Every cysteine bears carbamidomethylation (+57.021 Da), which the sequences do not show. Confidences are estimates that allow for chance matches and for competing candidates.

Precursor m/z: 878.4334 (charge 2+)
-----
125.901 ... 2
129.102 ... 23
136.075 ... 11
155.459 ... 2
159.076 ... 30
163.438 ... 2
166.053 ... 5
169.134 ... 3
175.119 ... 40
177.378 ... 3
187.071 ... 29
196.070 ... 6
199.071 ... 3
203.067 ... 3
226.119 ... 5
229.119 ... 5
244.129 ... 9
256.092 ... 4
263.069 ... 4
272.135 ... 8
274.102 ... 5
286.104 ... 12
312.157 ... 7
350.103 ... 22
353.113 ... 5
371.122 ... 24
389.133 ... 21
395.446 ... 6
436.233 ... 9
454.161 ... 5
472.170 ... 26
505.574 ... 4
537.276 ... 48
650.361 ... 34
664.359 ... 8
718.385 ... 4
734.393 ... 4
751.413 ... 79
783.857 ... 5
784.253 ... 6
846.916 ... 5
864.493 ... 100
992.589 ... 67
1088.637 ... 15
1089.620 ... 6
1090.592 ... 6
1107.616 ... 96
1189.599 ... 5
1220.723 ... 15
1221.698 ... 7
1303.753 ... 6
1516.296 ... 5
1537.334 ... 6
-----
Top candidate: N[Deamidated]ASDM[Oxidation]IDKLTLTFNR
Est. probability: 98%
Mods: deamidation on N1 and oxidation on M5
Error: +0.8 ppm
Protein match: ATP synthase F(1) complex subunit gamma, mitochondrial (Atp5f1c, Q91VR2)
Residues: 263-277
Species: Mus musculus
Residues the ladder does not order: N1-A2, M5-I6, F13-N14
Fragment ions: 864.49 y7+ | 1107.62 y9+ | 751.41 y6+ | 992.59 y8+ | 537.28 y4+ | 175.12 y1+ | 650.36 y5+ | 159.08 a2+ | 187.07 b2+ | 472.17 b5-CH4SO+ | 371.12 b4-H2O+ | 350.10 SDM[Oxidation] internal | 389.13 b4+ | 436.23 y3+ | 244.13 DK internal | 272.14 y2-NH3+ | 1089.62 y9-H2O+ | 1090.59 y9-NH3+ | 229.12 ID internal | 274.10 b3+ | 734.39 y6-NH3+ | 256.09 b3-H2O+ | 263.07 DM[Oxidation] internal | 203.07 SD internal

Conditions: In terms of species, the sample is from Mus musculus. Recorded for this sample: material: heart mitochondria; extract: digitonin, BN-PAGE gel slices. Cleavage enzyme: trypsin. The mass spectrometer used for acquisition was Q Exactive. Charge deconvolution was applied to those fragments whose charge was readable.